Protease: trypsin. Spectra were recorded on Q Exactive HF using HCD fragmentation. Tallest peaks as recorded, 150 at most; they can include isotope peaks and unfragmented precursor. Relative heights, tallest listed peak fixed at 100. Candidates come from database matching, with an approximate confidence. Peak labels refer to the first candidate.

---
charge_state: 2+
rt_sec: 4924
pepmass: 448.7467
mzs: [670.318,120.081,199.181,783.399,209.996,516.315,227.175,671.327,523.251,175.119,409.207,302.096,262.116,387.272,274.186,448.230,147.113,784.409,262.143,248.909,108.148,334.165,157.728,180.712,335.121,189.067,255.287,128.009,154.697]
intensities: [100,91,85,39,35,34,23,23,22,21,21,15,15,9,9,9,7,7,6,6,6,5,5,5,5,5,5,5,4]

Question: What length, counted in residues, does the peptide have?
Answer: 7 residues in total.

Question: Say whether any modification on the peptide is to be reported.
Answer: No modification to report.

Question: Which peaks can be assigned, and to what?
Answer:
120.081 immonium F
147.113 y1
199.181 a2
227.175 b2
262.116 int. FN
409.207 y3
523.251 y4
670.318 y5
671.327 y5 isotope
783.399 y6
784.409 y6 isotope

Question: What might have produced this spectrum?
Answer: ILFNFDK
Conf.: 99%
Runners-up: n/a

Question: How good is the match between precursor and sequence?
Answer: Against the calculated m/z of 448.7475, the error is -1.7 ppm.

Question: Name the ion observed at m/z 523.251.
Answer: The signal at m/z 523.251 is annotated y4: the last 4 residues (NFDK), charge 1+.

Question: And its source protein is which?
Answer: DNA primase (dnaG, A0A3S6QPB3, Liquorilactobacillus hordei), residues 248 to 254.

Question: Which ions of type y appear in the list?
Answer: y1, y3, y4, y5 and y6.